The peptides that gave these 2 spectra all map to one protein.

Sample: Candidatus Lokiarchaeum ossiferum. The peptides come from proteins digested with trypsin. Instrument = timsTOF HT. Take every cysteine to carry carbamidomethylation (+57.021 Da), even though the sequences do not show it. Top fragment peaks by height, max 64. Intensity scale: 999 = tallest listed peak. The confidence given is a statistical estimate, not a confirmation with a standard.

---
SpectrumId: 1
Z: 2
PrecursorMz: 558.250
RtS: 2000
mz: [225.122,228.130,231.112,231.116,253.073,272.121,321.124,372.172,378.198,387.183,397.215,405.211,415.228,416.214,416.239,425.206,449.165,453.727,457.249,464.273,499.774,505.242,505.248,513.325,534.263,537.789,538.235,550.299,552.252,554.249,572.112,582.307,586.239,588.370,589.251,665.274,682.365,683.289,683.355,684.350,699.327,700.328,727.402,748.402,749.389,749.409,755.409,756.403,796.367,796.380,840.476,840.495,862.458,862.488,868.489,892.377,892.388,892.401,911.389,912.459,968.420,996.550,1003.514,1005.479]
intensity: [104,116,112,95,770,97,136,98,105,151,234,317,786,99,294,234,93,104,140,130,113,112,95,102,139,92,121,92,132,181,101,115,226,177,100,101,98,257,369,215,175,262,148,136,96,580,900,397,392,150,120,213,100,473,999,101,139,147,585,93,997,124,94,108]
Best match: FGDLEEYDK - 0.99
Assignments:
425.206 → y3
554.249 → y4
683.289 → y5
796.367 → y6
911.389 → y7
968.420 → y8
665.274 → y5-H2O

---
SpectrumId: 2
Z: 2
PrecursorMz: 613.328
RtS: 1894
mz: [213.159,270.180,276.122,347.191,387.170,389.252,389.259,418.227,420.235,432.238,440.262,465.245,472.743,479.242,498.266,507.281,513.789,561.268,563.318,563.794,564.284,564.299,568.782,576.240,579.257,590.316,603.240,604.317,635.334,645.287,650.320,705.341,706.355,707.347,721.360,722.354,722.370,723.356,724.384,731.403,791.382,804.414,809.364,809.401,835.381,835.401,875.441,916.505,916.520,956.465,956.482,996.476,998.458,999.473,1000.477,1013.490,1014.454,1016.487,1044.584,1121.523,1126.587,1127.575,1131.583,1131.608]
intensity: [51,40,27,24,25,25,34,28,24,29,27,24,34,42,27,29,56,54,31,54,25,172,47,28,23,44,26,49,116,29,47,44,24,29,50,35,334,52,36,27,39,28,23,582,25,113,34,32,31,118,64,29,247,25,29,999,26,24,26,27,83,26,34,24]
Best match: VIGFSSAGSSSVK - 0.99
Assignments:
507.281 → y5
564.299 → y6
635.334 → y7
722.370 → y8
809.401 → y9
956.465 → y10
1013.490 → y11
1126.587 → y12
563.794 → y12²⁺
213.159 → b2
270.180 → b3
705.341 → y8-NH3
791.382 → y9-H2O
996.476 → y11-NH3
875.441 → b10-H2O
604.317 → p-H2O²⁺
Probable co-eluting peptide: TLKGETTTEAVDAATAEK/3 at m/z 612.65, with y3 347.191, y6 590.316, y8 804.414, b11 1131.583

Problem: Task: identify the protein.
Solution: Aspartate carbamoyltransferase (pyrB, A0ABY6HQW9).

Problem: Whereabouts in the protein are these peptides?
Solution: VIGFSSAGSSSVK (84-96), FGDLEEYDK (246-254).

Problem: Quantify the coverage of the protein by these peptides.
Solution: covered=22; length=321 residues; coverage=7%